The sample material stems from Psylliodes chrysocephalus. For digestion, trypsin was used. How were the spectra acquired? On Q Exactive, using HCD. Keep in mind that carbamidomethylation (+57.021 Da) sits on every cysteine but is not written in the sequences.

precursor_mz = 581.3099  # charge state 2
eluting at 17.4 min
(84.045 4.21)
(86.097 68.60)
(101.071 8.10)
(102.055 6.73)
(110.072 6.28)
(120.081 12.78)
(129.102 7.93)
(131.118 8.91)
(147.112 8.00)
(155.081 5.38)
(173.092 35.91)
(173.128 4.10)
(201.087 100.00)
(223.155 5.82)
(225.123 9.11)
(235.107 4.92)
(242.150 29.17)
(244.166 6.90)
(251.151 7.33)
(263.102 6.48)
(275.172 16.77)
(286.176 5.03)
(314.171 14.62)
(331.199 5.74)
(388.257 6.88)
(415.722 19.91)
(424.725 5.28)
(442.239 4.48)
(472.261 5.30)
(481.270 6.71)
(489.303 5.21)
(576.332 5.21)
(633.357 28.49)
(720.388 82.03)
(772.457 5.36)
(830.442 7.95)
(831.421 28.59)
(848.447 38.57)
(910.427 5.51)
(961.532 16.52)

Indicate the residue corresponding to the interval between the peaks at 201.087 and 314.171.
The residue matching the gap of 113.084 is leucine or isoleucine (L/I), residue mass 113.084.

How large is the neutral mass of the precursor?
1160.605 Da, where the mass equals 2 times (m/z − 1.00728).

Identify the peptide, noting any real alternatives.
AEIQSGSTLGAK (almost certain)

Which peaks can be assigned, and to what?
- 201.087: b2
- 720.388: y8
- 86.097: Imm-L/I
- 848.447: y9
- 173.092: a2
- 242.150: internal IQ
- 831.421: y9-NH3
- 633.357: y7
- 415.722: y9-H2O^2
- 275.172: y3
- 961.532: y10
- 314.171: b3
- 101.071: Imm-Q
- 147.112: y1
- 830.442: y9-H2O
- 129.102: y1-H2O
- 388.257: y4
- 102.055: Imm-E
- 481.270: y10^2
- 472.261: y10-H2O^2
- 424.725: y9^2
- 489.303: y5
- 576.332: y6
- 286.176: a3
- 84.045: Imm-E-H2O

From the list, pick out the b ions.
b2 and b3.

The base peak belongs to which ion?
m/z: 201.087 | Ion: b2 | Description: the first 2 residues (AE), charge 1+

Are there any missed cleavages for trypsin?
Missed sites: 0.